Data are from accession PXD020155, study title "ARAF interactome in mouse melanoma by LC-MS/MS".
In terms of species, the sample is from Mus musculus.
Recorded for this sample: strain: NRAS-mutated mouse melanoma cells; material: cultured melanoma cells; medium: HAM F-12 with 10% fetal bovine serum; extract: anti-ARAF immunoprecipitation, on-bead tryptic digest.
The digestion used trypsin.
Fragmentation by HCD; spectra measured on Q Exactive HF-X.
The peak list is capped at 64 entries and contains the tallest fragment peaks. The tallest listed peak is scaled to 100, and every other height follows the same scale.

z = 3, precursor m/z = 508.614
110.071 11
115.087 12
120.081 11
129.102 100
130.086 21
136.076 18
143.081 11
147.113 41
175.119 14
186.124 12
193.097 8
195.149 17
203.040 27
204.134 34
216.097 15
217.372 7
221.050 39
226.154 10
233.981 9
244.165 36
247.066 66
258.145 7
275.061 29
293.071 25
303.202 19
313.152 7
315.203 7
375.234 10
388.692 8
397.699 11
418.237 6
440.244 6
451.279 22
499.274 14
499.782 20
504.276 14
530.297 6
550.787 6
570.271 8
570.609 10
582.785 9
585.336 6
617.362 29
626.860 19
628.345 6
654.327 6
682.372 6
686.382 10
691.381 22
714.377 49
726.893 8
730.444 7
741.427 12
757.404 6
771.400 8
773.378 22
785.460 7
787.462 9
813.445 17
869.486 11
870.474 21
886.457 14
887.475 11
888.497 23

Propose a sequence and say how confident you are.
{"AAEHRQTILESIR": "99%"}

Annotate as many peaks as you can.
ion	m/z
H immonium	110.07
a2	115.09
b2	143.08
y1	175.12
y3	375.23
b7-18(2+)	388.69
b7(2+)	397.70
y4	504.28
y5	617.36
y10(2+)	626.86
y11-18(2+)	682.37
y11(2+)	691.38
y12(2+)	726.89
y6	730.44
Likely interfering peptide: KLNESQAPK (2+), giving y1 147.11, y2 244.17, y3 315.20, y5 530.30, b7 771.40, y7 773.38, y8 886.46